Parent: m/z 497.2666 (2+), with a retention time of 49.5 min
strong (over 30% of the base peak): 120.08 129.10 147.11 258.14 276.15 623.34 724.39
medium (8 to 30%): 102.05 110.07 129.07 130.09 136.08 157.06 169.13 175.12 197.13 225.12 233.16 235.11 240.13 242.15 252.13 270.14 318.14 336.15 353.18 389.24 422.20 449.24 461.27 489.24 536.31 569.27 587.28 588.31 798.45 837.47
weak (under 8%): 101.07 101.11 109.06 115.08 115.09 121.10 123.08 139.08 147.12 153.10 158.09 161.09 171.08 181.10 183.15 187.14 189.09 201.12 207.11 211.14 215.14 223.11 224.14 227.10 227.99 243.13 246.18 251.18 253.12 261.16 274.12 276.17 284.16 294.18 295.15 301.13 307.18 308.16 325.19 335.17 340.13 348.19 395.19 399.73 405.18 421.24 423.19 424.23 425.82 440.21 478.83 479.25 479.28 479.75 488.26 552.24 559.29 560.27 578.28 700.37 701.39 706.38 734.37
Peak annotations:
y1+ +K: 147.11
y2+ +E: 276.15
y3+ +I: 389.24
y4+ +F: 536.31
y5+ +S: 623.34
y6+ +T: 724.39
y7+ +L: 837.47
b1+ +(+27.99)-Q: 157.06
b2+ +L: 270.14
y1-H2O+: 129.10
y1-NH3+: 130.09
y2-H2O+: 258.14
y6-H2O+: 706.38
b2-H2O+: 252.13
b2-NH3+: 253.12
b3-H2O+: 353.18
b4-H2O+: 440.21
b5-H2O+: 587.28
b6-H2O+: 700.37
a1+: 129.07
a2+: 242.15
p-H2O++: 488.26
int TS-CO: 161.09
int TS-H2O: 171.08
int LT-CO: 187.14
int TS: 189.09
int LT-H2O: 197.13
int SF-CO: 207.11
int LT: 215.14
int IE-H2O: 225.12
int FI-CO: 233.16
int SF: 235.11
int IE: 243.13
int FI: 261.16
int TSF-H2O: 318.14
int TSF: 336.15
int SFI: 348.19
int LTSF: 449.24
immonium Q: 101.07
immonium K: 101.11
immonium E: 102.05
immonium F: 120.08
Putative peptide: (+27.99)-QLTSFIEK
P(correct): 0.90
PTMs: formylation on the N-terminus
Elemental formula: C45H72N10O15
Calculated monoisotopic mass: 992.5179 Da
Mass error: +0.8 ppm
Share of listed intensity explained: 70%
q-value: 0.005
Source protein: Vitamin D-binding protein (Gc, P21614)
Precursor neutral mass: 992.519 Da
Order not shown by the fragments: none

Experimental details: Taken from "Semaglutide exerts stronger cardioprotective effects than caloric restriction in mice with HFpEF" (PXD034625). The sample analysed here came from Mus musculus. Sample details: material: blood plasma. Cleaved with trypsin. The fragmentation method was HCD.